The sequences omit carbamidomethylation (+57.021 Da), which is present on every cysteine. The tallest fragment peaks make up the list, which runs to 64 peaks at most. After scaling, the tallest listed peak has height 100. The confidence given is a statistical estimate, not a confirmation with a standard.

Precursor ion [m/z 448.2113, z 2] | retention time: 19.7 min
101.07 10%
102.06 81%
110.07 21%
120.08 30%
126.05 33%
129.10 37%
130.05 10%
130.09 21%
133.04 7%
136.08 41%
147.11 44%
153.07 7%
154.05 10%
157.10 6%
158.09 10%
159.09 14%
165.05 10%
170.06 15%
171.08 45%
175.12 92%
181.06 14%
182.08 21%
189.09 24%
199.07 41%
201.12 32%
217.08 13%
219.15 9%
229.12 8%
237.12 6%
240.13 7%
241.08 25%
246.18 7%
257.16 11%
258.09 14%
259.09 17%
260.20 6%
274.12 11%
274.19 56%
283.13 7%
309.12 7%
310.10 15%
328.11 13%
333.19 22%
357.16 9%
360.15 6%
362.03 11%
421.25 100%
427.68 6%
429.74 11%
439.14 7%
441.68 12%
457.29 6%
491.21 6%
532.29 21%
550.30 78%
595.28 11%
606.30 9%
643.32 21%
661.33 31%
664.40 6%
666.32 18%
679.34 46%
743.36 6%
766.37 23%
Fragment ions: {"175.12": "y1 +R", "274.19": "y2 +V", "421.25": "y3 +F", "550.30": "y4 +E", "679.34": "y5 +E", "766.37": "y6 +S", "217.08": "b2 +ES", "158.09": "y1-NH3", "257.16": "y2-NH3", "532.29": "y4-H2O", "661.33": "y5-H2O", "199.07": "b2-H2O", "328.11": "b3-H2O", "102.06": "a1", "189.09": "a2", "241.08": "int. EE-H2O", "259.09": "int. EE", "120.08": "F immonium"}
Hits:
  ESEEFVR (confidence 99%)
Mods: none
Molecular formula: C38H58N10O15
Precursor mass error: -0.3 ppm
Share of listed intensity explained: 52%
Bonds covered: 6 of 6
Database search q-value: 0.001

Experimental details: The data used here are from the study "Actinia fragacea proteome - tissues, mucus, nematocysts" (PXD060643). This one is from Actinia fragacea. Protease: trypsin. Note that the instrument was Q Exactive HF.